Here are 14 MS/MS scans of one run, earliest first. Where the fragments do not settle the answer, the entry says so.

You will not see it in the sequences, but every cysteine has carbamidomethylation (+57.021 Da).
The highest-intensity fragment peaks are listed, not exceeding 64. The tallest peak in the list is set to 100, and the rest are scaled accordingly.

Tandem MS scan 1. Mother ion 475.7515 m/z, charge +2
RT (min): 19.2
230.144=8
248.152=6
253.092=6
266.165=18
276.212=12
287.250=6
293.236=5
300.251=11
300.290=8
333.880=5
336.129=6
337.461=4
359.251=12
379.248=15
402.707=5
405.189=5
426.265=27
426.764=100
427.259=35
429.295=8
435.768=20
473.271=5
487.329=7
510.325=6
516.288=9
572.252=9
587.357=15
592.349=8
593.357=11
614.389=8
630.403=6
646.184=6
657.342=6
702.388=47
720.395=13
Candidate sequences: {"R(+6.02)LT(+79.97)DLDK(+4.03)": "secure"}
Interpreted peaks: 266.165 -> y2, 379.248 -> y3, 276.212 -> b2, 572.252 -> b4, 248.152 -> y2-H2O, 359.251 -> b3-H3PO4, 587.357 -> b5-H3PO4, 702.388 -> b6-H3PO4, 426.764 -> precursor-H3PO4 2+

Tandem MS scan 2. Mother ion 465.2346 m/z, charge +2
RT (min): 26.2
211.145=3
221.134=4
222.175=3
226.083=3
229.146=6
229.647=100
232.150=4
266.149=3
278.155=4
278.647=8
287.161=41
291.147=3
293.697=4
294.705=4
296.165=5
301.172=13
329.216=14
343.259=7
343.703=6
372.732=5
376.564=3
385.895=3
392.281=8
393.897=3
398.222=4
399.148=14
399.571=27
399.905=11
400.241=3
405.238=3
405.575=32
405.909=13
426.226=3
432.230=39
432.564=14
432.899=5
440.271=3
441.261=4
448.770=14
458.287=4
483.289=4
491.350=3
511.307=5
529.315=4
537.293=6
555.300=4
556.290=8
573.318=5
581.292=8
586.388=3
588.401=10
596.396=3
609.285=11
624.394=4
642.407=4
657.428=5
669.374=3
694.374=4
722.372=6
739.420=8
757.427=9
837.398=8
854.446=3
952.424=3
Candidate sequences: {"SSS(+79.97)PVGLAK(+4.03)": "probable"}
Interpreted peaks: 222.175 -> y2, 392.281 -> y4, 491.350 -> y5, 588.401 -> y6, 294.705 -> y6 2+, 657.428 -> y7-H3PO4, 329.216 -> y7-H3PO4 2+, 372.732 -> y8-H3PO4 2+

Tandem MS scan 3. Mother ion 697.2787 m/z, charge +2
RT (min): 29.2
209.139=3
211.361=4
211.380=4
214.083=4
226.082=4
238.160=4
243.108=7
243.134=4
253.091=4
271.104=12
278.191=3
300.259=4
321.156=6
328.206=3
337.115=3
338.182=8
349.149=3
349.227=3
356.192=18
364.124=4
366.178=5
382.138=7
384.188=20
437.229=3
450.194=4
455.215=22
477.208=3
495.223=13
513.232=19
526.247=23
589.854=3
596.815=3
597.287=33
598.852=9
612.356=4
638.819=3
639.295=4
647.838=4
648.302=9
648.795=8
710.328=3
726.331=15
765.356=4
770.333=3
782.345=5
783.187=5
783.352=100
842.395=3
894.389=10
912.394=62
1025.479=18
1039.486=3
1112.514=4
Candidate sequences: {"GS(+79.97)GSLEGEAAGCGR(+6.02)": "probable", "GSGS(+79.97)LEGEAAGCGR(+6.02)": "outside chance"}
Localization is not certain.
Interpreted peaks, taking the likeliest candidate: 238.160 -> y2, 455.215 -> y4, 526.247 -> y5, 597.287 -> y6, 726.331 -> y7, 783.352 -> y8, 912.394 -> y9, 1025.479 -> y10, 1112.514 -> y11, 894.389 -> y9-H2O, 271.104 -> b4-H3PO4, 384.188 -> b5-H3PO4, 513.232 -> b6-H3PO4, 770.333 -> b9-H3PO4, 243.134 -> int. LE

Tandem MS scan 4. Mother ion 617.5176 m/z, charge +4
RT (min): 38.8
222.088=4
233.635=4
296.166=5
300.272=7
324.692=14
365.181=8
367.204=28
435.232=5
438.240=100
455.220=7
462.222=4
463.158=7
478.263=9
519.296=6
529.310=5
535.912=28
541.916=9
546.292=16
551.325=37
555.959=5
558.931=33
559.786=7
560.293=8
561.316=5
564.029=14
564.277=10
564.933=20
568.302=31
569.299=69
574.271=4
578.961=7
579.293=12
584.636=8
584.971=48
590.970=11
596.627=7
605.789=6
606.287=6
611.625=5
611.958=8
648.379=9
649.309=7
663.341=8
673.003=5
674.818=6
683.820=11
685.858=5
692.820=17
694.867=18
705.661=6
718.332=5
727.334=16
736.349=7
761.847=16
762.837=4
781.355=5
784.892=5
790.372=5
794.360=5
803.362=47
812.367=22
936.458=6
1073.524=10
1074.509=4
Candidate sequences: {"IR(+6.02)EEELCHHSSS(+79.97)ST(+79.97)PLAADR(+6.02)": "outside chance", "IR(+6.02)EEELCHHSS(+79.97)SST(+79.97)PLAADR(+6.02)": "outside chance", "IR(+6.02)EEELCHHSSS(+79.97)S(+79.97)TPLAADR(+6.02)": "outside chance", "IR(+6.02)EEELCHHSSSS(+79.97)T(+79.97)PLAADR(+6.02)": "outside chance"}
Localization is not certain.
Interpreted peaks, taking the likeliest candidate: 296.166 -> y2, 367.204 -> y3, 438.240 -> y4, 551.325 -> y5, 648.379 -> y6, 324.692 -> y6 2+, 663.341 -> b5, 936.458 -> b7, 1073.524 -> b8, 605.789 -> b9 2+, 649.309 -> b10 2+, 692.820 -> b11 2+, 462.222 -> b11 3+, 812.367 -> y7-NH3, 683.820 -> b11-H2O 2+, 727.334 -> b12-H3PO4 2+, 606.287 -> b9 2+ 13C

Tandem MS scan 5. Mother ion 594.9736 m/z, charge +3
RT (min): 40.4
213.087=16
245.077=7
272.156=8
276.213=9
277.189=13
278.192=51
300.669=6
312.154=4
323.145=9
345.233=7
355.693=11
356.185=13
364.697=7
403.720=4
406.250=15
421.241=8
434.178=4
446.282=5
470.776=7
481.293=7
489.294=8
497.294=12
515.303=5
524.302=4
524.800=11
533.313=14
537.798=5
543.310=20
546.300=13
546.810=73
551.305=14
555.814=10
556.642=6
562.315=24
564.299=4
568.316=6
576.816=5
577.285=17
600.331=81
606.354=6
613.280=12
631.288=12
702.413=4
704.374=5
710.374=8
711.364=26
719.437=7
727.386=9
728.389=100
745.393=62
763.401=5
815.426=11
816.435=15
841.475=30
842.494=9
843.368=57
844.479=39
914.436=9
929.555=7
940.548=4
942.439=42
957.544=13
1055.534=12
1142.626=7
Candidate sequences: {"R(+6.02)LS(+79.97)TSPDVIQGHQPR(+6.02)": "uncertain", "R(+6.02)LSTS(+79.97)PDVIQGHQPR(+6.02)": "outside chance", "R(+6.02)LST(+79.97)SPDVIQGHQPR(+6.02)": "outside chance"}
Localization is not certain.
Interpreted peaks, taking the likeliest candidate: 278.192 -> y2, 406.250 -> y3, 543.310 -> y4, 272.156 -> y4 2+, 600.331 -> y5, 300.669 -> y5 2+, 728.389 -> y6, 364.697 -> y6 2+, 841.475 -> y7, 421.241 -> y7 2+, 940.548 -> y8, 470.776 -> y8 2+, 576.816 -> y10 2+, 276.213 -> b2, 631.288 -> b5, 843.368 -> b7, 942.439 -> b8, 1055.534 -> b9, 711.364 -> y6-NH3, 356.185 -> y6-NH3 2+, 345.233 -> b3-H3PO4, 446.282 -> b4-H3PO4, 533.313 -> b5-H3PO4, 613.280 -> b5-H2O, 745.393 -> b7-H3PO4, 957.544 -> b9-H3PO4, 1142.626 -> b11-H3PO4, 704.374 -> b13-H3PO4 2+, 562.315 -> precursor-H3PO4 3+, 213.087 -> int. PD, 312.154 -> int. PDV, 323.145 -> int. QGH

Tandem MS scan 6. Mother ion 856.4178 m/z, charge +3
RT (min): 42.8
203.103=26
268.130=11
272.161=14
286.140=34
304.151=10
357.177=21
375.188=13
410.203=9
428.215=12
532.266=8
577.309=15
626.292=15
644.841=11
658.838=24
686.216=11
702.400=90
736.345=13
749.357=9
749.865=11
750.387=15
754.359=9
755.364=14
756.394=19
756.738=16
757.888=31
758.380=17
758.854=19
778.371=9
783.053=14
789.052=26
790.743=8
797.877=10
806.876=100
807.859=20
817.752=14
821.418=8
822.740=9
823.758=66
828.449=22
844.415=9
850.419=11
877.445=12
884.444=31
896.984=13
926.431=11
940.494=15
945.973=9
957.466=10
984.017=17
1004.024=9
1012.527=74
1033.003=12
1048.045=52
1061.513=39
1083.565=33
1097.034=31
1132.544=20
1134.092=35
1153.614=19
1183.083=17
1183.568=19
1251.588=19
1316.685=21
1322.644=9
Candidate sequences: {"TTTAAGSSHSR(+6.02)PGVPVEGS(+79.97)PGR(+6.02)NPGV": "secure"}
Interpreted peaks: 272.161 -> y3, 702.400 -> y7, 1251.588 -> y12, 626.292 -> y12 2+, 877.445 -> y17 2+, 945.973 -> y18 2+, 1033.003 -> y20 2+, 1061.513 -> y21 2+, 1097.034 -> y22 2+, 1132.544 -> y23 2+, 1183.083 -> y24 2+, 789.052 -> y24 3+, 822.740 -> y25 3+, 203.103 -> b2, 304.151 -> b3, 375.188 -> b4, 532.266 -> b11 2+, 658.838 -> b14 2+, 821.418 -> b17 2+, 828.449 -> y9-H3PO4, 1153.614 -> y12-H3PO4, 577.309 -> y12-H3PO4 2+, 896.984 -> y18-H3PO4 2+, 940.494 -> y19-H3PO4 2+, 984.017 -> y20-H3PO4 2+, 1012.527 -> y21-H3PO4 2+, 1048.045 -> y22-H3PO4 2+, 1083.565 -> y23-H3PO4 2+, 1134.092 -> y24-H3PO4 2+, 286.140 -> b3-H2O, 357.177 -> b4-H2O, 428.215 -> b5-H2O, 884.444 -> b19-H3PO4 2+, 823.758 -> precursor-H3PO4 3+, 850.419 -> precursor-H2O 3+

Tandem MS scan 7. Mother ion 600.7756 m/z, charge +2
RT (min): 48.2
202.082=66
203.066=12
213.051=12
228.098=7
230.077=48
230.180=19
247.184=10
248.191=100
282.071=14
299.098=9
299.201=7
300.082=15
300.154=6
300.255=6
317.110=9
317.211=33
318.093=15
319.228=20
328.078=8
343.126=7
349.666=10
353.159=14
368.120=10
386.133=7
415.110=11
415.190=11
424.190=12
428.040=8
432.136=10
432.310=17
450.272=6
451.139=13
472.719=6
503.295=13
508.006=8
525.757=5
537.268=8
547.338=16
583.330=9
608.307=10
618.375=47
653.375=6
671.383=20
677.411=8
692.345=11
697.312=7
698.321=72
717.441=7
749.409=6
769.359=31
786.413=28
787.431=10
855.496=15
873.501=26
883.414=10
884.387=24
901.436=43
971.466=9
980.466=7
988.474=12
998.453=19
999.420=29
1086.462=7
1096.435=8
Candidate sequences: {"NDSS(+79.97)VADLAPK(+4.03)": "probable", "NDS(+79.97)SVADLAPK(+4.03)": "outside chance"}
Localization is not certain.
Interpreted peaks, taking the likeliest candidate: 248.191 -> y2, 319.228 -> y3, 432.310 -> y4, 547.338 -> y5, 618.375 -> y6, 717.441 -> y7, 971.466 -> y9, 230.077 -> b2, 317.110 -> b3, 230.180 -> y2-H2O, 873.501 -> y9-H3PO4, 213.051 -> b2-NH3, 299.098 -> b3-H2O, 300.082 -> b3-NH3, 386.133 -> b4-H3PO4, 202.082 -> a2, 300.154 -> int. ADL

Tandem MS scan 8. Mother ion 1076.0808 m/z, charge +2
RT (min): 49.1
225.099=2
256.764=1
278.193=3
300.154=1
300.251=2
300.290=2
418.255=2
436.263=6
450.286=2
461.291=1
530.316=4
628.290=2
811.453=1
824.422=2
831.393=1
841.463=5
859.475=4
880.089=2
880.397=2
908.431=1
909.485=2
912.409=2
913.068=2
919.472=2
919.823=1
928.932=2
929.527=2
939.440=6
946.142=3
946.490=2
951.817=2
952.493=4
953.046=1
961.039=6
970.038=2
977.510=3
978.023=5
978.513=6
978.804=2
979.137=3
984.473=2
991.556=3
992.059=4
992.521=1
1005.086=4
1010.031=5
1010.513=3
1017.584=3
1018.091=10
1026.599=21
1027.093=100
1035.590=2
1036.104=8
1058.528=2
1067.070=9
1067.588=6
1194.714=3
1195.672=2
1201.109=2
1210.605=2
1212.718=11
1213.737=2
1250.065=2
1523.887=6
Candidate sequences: {"VAQR(+6.02)S(+79.97)PVDSGTILR(+6.02)EPTTK(+4.03)": "favoured"}
Interpreted peaks: 450.286 -> y4, 1212.718 -> y11, 461.291 -> b4, 628.290 -> b5, 824.422 -> b7, 939.440 -> b8, 1194.714 -> y11-H2O, 530.316 -> b5-H3PO4, 841.463 -> b8-H3PO4, 1027.093 -> precursor-H3PO4 2+, 1067.070 -> precursor-H2O 2+, 300.154 -> int. PTT

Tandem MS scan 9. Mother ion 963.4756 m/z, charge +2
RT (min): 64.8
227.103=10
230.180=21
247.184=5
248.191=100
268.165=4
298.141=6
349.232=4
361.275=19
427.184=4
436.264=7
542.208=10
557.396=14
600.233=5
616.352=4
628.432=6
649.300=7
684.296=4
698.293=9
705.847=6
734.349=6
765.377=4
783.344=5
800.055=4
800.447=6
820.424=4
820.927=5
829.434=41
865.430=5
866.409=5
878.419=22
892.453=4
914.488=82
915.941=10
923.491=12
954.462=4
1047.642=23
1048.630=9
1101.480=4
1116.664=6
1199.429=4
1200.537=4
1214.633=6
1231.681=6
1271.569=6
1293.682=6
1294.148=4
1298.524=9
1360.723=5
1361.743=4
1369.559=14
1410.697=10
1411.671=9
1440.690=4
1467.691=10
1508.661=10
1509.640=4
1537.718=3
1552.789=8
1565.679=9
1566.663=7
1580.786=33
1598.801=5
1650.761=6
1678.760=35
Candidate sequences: {"GLPEAEDS(+79.97)PCR(+6.02)APVLPK(+4.03)": "secure"}
Interpreted peaks: 248.191 -> y2, 361.275 -> y3, 557.396 -> y5, 628.432 -> y6, 1047.642 -> y9, 1214.633 -> y10, 765.377 -> y13 2+, 878.419 -> y15 2+, 268.165 -> b3, 1298.524 -> b11, 1369.559 -> b12, 1565.679 -> b14, 783.344 -> b14 2+, 1678.760 -> b15, 230.180 -> y2-H2O, 1116.664 -> y10-H3PO4, 1231.681 -> y11-H3PO4, 616.352 -> y11-H3PO4 2+, 1360.723 -> y12-H3PO4, 1440.690 -> y12-H2O, 829.434 -> y15-H3PO4 2+, 1200.537 -> b11-H3PO4, 1271.569 -> b12-H3PO4, 1467.691 -> b14-H3PO4, 734.349 -> b14-H3PO4 2+, 1580.786 -> b15-H3PO4, 1650.761 -> a15, 914.488 -> precursor-H3PO4 2+, 954.462 -> precursor-H2O 2+, 227.103 -> int. PE, 298.141 -> int. PEA, 427.184 -> int. PEAE, 542.208 -> int. PEAED

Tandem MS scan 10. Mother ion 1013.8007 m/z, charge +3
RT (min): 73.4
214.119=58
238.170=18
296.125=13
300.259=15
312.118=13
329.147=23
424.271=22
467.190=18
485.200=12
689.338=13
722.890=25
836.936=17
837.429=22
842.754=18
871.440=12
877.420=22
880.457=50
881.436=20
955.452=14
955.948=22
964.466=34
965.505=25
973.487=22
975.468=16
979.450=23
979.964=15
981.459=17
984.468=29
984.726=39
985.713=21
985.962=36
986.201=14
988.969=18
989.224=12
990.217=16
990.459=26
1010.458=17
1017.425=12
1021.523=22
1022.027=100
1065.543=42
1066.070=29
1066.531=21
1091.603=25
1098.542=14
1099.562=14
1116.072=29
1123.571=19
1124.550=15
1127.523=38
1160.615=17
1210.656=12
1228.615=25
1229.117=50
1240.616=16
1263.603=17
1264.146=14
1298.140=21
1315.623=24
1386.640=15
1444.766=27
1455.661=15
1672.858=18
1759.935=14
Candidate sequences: {"NVDSS(+79.97)PETSPSVSPMPHSSSIANLQTASK(+4.03)": "favoured", "NVDS(+79.97)SPETSPSVSPMPHSSSIANLQTASK(+4.03)": "outside chance"}
Localization is not certain.
Interpreted peaks, taking the likeliest candidate: 238.170 -> y2, 1210.656 -> y12, 1444.766 -> y14, 722.890 -> y14 2+, 1672.858 -> y16, 836.936 -> y16 2+, 880.457 -> y17 2+, 1022.027 -> y20 2+, 1065.543 -> y21 2+, 1116.072 -> y22 2+, 1229.117 -> y24 2+, 214.119 -> b2, 329.147 -> b3, 871.440 -> y17-H2O 2+, 312.118 -> b3-NH3, 485.200 -> b5-H3PO4

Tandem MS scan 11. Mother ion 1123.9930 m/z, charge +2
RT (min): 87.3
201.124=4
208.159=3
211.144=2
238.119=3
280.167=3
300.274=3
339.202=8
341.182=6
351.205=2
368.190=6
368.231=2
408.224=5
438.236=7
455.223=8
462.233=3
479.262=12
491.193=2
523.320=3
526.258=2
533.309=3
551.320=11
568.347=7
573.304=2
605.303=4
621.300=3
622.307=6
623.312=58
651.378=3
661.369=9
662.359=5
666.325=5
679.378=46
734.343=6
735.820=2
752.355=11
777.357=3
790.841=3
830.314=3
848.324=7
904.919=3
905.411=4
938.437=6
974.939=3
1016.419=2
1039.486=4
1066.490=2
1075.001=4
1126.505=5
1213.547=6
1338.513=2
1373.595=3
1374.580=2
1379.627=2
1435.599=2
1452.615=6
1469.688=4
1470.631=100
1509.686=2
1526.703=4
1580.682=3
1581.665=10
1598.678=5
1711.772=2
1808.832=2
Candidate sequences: {"SLAS(+79.97)PLQPCSSTWEPASCGK(+4.03)": "secure"}
Interpreted peaks: 208.159 -> y2, 368.190 -> y3, 455.223 -> y4, 526.258 -> y5, 623.312 -> y6, 752.355 -> y7, 938.437 -> y8, 1039.486 -> y9, 1126.505 -> y10, 1213.547 -> y11, 1470.631 -> y13, 735.820 -> y13 2+, 1598.678 -> y14, 1711.772 -> y15, 1808.832 -> y16, 904.919 -> y16 2+, 201.124 -> b2, 777.357 -> b7, 605.303 -> y6-H2O, 734.343 -> y7-H2O, 1452.615 -> y13-H2O, 1580.682 -> y14-H2O, 1581.665 -> y14-NH3, 790.841 -> y14-H2O 2+, 974.939 -> y18-H3PO4 2+, 341.182 -> b4-H3PO4, 438.236 -> b5-H3PO4, 551.320 -> b6-H3PO4, 679.378 -> b7-H3PO4, 1016.419 -> b9-H2O, 1526.703 -> b14-H3PO4, 1075.001 -> precursor-H3PO4 2+, 211.144 -> int. PL, 339.202 -> int. PLQ

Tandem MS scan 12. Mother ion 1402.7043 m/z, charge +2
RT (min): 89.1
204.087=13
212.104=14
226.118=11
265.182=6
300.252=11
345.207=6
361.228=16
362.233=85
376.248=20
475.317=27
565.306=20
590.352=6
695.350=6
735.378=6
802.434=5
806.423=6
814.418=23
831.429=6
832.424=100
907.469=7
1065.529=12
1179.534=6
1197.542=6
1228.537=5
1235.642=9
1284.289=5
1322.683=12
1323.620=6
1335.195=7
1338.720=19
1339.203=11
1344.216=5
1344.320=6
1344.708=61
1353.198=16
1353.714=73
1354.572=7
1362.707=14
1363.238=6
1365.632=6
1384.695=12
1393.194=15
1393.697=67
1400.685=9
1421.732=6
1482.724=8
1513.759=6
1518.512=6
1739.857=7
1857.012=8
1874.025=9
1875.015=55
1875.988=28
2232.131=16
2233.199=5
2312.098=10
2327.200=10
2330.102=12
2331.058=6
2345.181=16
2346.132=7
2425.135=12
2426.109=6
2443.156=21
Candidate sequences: {"EVSSR(+6.02)PST(+79.97)PGLSVVSGISATSEDIPNK(+4.03)": "favoured", "EVSSR(+6.02)PS(+79.97)TPGLSVVSGISATSEDIPNK(+4.03)": "outside chance"}
Localization is not certain.
Interpreted peaks, taking the likeliest candidate: 265.182 -> y2, 362.233 -> y3, 475.317 -> y4, 590.352 -> y5, 806.423 -> y7, 907.469 -> y8, 1065.529 -> y10, 1235.642 -> y12, 1322.683 -> y13, 1421.732 -> y14, 1875.015 -> y19, 565.306 -> b5, 1197.542 -> b11, 1482.724 -> b14, 1739.857 -> b17, 2330.102 -> b23, 2443.156 -> b24, 345.207 -> y3-NH3, 1857.012 -> y19-H2O, 832.424 -> b8-H3PO4, 1179.534 -> b11-H2O, 1365.632 -> b13-H2O, 2232.131 -> b23-H3PO4, 2312.098 -> b23-H2O, 2345.181 -> b24-H3PO4, 2425.135 -> b24-H2O, 2426.109 -> b24-NH3, 1353.714 -> precursor-H3PO4 2+, 1393.697 -> precursor-H2O 2+, 212.104 -> int. PN

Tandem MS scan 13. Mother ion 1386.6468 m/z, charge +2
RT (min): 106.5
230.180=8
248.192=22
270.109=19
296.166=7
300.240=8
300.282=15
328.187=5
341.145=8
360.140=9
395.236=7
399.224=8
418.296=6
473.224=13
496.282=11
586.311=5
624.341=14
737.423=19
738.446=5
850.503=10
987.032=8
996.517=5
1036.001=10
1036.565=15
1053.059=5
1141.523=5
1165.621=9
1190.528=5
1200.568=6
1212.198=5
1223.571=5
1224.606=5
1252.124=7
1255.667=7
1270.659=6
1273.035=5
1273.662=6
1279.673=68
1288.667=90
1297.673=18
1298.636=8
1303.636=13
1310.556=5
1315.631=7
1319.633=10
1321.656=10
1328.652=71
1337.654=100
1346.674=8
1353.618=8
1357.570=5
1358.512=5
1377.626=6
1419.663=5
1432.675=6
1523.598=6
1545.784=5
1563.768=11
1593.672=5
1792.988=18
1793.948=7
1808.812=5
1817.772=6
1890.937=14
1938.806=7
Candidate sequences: {"TEELIES(+79.97)PK(+4.03)LES(+79.97)SEGEIIQTVDR(+6.02)": "favoured", "TEELIES(+79.97)PK(+4.03)LESS(+79.97)EGEIIQTVDR(+6.02)": "outside chance"}
Localization is not certain.
Interpreted peaks, taking the likeliest candidate: 296.166 -> y2, 395.236 -> y3, 496.282 -> y4, 624.341 -> y5, 737.423 -> y6, 850.503 -> y7, 1036.565 -> y9, 1165.621 -> y10, 1419.663 -> y12, 1890.937 -> y16, 360.140 -> b3, 473.224 -> b4, 586.311 -> b5, 1224.606 -> b10, 1321.656 -> y12-H3PO4, 1563.768 -> y14-H3PO4, 1792.988 -> y16-H3PO4, 1141.523 -> y19-H2O 2+, 1255.667 -> b11-H3PO4, 1337.654 -> precursor-H3PO4 2+, 1377.626 -> precursor-H2O 2+

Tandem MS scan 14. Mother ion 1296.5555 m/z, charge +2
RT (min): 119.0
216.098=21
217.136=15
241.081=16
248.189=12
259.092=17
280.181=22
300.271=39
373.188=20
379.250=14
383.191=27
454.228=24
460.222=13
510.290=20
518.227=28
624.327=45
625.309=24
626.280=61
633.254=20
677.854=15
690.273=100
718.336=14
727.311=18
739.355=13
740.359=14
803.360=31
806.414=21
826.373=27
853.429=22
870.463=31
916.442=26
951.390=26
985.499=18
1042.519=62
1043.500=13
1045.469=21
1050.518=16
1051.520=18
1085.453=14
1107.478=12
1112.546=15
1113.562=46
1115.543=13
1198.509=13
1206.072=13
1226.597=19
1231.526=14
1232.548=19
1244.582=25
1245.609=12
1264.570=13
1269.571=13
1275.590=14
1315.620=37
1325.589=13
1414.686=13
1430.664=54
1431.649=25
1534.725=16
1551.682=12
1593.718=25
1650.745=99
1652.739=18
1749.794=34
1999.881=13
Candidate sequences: {"IMQSS(+79.97)SEVGYDAMAGDFVNMVEK(+4.03)": "uncertain", "IMQSSS(+79.97)EVGYDAMAGDFVNMVEK(+4.03)": "uncertain", "IMQS(+79.97)SSEVGYDAMAGDFVNMVEK(+4.03)": "outside chance"}
Localization is not certain.
Interpreted peaks, taking the likeliest candidate: 280.181 -> y2, 379.250 -> y3, 510.290 -> y4, 624.327 -> y5, 870.463 -> y7, 985.499 -> y8, 1042.519 -> y9, 1113.562 -> y10, 1244.582 -> y11, 1315.620 -> y12, 1430.664 -> y13, 1593.718 -> y14, 1650.745 -> y15, 1749.794 -> y16, 373.188 -> b3, 460.222 -> b4, 853.429 -> y7-NH3, 1226.597 -> y11-H2O, 217.136 -> a2

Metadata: The sample derives from Homo sapiens. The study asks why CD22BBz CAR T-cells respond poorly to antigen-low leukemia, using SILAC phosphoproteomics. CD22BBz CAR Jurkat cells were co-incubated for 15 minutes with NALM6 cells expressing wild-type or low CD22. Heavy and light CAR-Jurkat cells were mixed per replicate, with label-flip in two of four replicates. Sample conditions: strain: Jurkat (CD22BBz CAR clone) co-incubated with NALM6; material: cells; time: 15 min co-incubation; extract: phosphopeptides (TiO2 and Fe-NTA enrichment); fraction: high pH fraction 5. enzyme=trypsin. Acquisition details: instrument Q Exactive HF-X, fragmentation HCD.